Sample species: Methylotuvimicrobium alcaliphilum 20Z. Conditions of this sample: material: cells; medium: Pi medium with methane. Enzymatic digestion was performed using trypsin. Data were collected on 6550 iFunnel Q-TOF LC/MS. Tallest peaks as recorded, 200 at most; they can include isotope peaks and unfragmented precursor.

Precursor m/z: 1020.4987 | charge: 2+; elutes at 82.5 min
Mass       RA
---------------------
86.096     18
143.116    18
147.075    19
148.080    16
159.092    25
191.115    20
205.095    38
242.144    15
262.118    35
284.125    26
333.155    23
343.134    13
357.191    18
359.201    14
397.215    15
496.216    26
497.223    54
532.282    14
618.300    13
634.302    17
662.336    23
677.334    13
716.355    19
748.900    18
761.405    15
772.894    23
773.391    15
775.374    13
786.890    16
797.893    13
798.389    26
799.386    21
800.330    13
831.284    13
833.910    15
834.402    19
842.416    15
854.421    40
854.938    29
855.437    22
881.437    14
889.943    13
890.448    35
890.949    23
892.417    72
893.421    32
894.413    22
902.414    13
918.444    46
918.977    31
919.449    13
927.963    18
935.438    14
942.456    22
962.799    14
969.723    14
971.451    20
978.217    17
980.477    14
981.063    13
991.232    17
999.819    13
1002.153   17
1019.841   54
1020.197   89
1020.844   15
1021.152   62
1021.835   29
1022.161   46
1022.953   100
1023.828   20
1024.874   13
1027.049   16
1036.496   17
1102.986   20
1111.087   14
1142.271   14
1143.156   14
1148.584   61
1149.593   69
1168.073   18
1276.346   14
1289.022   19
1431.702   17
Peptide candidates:
1) IGWPHAPFEIPADIYAGW (confident)
Elemental formula: C101H134N22O24
Calculated mass: 2038.9941 Da
Explained intensity: 34%
Bond coverage: 9 of 17
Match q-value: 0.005
From protein: Transketolase (tkt, G4T0K3)
Cleavage: one end was not made by the enzyme
Matched peaks: [(205.095, "y_1 +W"), (262.118, "y_2 +G"), (333.155, "y_3 +A"), (496.216, "y_4 +Y"), (892.417, "y_8"), (842.416, "y_15 2+"), (935.438, "y_16 2+ +W"), (357.191, "b_3 +IGW"), (662.336, "b_6 +PHA"), (1148.584, "b_10"), (1431.702, "b_13 +PAD"), (716.355, "b_13 2+"), (772.894, "b_14 2+ +I"), (854.421, "b_15 2+ +Y"), (889.943, "b_16 2+ +A"), (918.444, "b_17 2+ +G"), (143.116, "a_2"), (284.125, "int(PAD)"), (86.096, "imm L/I"), (159.092, "imm W"), (773.391, "b_14 2+ 13C"), (893.421, "y_8 13C"), (1149.593, "b_10 13C")]